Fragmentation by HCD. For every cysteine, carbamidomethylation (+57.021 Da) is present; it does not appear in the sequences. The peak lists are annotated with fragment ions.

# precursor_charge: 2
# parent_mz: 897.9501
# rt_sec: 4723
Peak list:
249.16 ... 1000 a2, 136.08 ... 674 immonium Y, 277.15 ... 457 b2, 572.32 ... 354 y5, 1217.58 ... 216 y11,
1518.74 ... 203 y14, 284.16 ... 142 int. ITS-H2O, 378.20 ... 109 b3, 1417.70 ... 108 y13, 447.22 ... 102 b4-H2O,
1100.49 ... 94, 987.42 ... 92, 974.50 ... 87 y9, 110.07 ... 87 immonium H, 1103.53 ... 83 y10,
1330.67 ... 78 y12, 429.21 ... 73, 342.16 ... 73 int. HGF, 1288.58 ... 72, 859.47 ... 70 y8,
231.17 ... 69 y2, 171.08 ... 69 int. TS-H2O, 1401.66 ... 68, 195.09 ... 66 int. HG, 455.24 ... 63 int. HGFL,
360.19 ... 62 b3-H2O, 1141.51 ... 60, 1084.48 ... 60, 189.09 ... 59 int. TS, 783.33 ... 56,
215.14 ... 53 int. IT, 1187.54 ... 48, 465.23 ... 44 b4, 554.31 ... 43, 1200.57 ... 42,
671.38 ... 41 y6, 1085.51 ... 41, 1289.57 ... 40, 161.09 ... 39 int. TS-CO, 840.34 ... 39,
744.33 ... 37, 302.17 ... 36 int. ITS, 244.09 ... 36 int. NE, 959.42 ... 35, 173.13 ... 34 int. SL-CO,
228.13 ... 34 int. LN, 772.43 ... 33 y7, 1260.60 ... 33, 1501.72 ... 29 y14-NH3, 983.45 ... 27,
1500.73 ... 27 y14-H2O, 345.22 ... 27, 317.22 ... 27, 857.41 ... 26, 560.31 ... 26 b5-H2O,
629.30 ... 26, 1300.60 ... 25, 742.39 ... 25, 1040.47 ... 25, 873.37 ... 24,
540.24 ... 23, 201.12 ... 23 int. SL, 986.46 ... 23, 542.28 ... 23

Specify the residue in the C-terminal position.
It is valine (V).

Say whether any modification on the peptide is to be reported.
No, nothing to report.

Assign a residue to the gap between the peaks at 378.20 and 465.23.
Difference 87.03, in line with serine (S) (residue mass 87.03).

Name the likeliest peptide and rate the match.
YITSLNEDSTVHGFLV
Certainty: very high

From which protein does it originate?
C-1-tetrahydrofolate synthase, cytoplasmic (MTHFD1, P11586), residues 84 to 99.

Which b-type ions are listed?
b2, b3 and b4.

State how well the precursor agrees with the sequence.
The theoretical m/z is 897.9491, which gives an error of +1.2 ppm.